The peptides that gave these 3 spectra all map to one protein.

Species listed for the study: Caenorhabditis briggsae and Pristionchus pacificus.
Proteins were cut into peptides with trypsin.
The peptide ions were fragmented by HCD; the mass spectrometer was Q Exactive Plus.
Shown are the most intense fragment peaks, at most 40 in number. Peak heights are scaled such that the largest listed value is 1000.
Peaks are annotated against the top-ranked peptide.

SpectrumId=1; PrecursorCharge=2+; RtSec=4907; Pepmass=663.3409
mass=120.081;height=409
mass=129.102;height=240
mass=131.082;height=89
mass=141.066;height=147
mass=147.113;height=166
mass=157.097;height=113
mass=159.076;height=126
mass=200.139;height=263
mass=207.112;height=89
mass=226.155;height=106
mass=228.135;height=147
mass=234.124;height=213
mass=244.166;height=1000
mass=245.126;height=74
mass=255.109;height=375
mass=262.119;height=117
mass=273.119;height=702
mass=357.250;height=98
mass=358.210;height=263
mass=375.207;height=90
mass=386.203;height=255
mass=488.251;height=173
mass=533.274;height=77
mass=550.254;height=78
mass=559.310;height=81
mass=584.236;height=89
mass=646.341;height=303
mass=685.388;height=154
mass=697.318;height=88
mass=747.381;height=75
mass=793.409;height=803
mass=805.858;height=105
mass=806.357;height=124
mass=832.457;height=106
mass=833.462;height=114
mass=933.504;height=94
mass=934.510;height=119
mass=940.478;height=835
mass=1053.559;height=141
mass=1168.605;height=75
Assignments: 147.113 is y(1); 244.166 is y(2); 357.250 is y(3); 559.310 is y(5); 646.341 is y(6); 793.409 is y(7); 940.478 is y(8); 1053.559 is y(9); 159.076 is b(2); 273.119 is b(3); 386.203 is b(4); 533.274 is b(5); 129.102 is y(1)-18; 226.155 is y(2)-18; 141.066 is b(2)-18; 255.109 is b(3)-18; 131.082 is a(2); 245.126 is a(3); 358.210 is a(4); 200.139 is int NL-28; 228.135 is int NL; 120.081 is imm. F
Candidate: GTNLFFSSDIPK 0.99

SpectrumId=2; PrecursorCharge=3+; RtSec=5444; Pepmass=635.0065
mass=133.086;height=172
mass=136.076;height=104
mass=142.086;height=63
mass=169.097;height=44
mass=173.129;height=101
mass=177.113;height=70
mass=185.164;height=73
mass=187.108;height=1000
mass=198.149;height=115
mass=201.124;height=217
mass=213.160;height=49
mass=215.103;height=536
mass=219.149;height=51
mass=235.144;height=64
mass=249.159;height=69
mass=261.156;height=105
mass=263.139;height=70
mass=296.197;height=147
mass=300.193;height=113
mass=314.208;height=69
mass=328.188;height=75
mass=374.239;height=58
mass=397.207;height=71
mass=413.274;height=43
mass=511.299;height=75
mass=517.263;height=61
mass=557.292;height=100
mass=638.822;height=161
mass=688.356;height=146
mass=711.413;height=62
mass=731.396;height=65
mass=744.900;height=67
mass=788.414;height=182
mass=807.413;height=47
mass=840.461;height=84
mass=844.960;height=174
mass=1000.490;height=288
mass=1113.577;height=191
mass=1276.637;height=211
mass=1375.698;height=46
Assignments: 261.156 is y(2); 374.239 is y(3); 511.299 is y(4); 711.413 is y(6); 840.461 is y(7); 1000.490 is y(8); 1113.577 is y(9); 557.292 is y(9)^2; 1276.637 is y(10); 638.822 is y(10)^2; 1375.698 is y(11); 688.356 is y(11)^2; 744.900 is y(12)^2; 788.414 is y(13)^2; 844.960 is y(14)^2; 215.103 is b(2); 328.188 is b(3); 397.207 is b(4)-18; 187.108 is a(2); 300.193 is a(3); 173.129 is int LS-28; 185.164 is int VL-28; 201.124 is int LS; 213.160 is int VL; 235.144 is int VY-28; 263.139 is int VY; 296.197 is int LSL-18; 314.208 is int LSL; 413.274 is int VLSL; 136.076 is imm. Y
Candidate: DVLSLVYLC(cam)ESLHLNK 0.99

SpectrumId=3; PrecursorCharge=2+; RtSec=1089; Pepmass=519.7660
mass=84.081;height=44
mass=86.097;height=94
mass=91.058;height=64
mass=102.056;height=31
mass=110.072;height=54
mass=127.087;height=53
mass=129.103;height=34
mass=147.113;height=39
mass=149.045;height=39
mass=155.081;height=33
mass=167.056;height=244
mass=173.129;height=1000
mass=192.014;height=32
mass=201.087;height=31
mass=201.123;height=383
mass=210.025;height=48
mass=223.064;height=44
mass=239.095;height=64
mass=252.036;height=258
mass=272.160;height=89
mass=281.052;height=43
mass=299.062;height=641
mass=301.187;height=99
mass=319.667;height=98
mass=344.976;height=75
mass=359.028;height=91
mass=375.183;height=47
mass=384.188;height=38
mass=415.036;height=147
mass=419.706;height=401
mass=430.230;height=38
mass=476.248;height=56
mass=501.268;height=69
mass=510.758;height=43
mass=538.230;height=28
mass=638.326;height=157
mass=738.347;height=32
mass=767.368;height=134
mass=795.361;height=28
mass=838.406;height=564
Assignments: 147.113 is y(1); 301.187 is y(3); 430.230 is y(4); 501.268 is y(5); 638.326 is y(6); 319.667 is y(6)^2; 767.368 is y(7); 384.188 is y(7)^2; 838.406 is y(8); 419.706 is y(8)^2; 476.248 is y(9)^2; 201.123 is b(2); 272.160 is b(3); 738.347 is b(7); 795.361 is b(8); 129.103 is y(1)-18; 375.183 is y(7)-18^2; 173.129 is a(2); 510.758 is precursor-18^2; 127.087 is int GP-28; 155.081 is int GP; 201.087 is int AE; 84.081 is imm. K-17; 86.097 is imm. L/I; 102.056 is imm. E; 110.072 is imm. H
Candidate: SIAEHAEGPK 0.99

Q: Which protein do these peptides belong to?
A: UDP-glucose 6-dehydrogenase (WBGene00104188, A0A2A6CGW9, Pristionchus pacificus).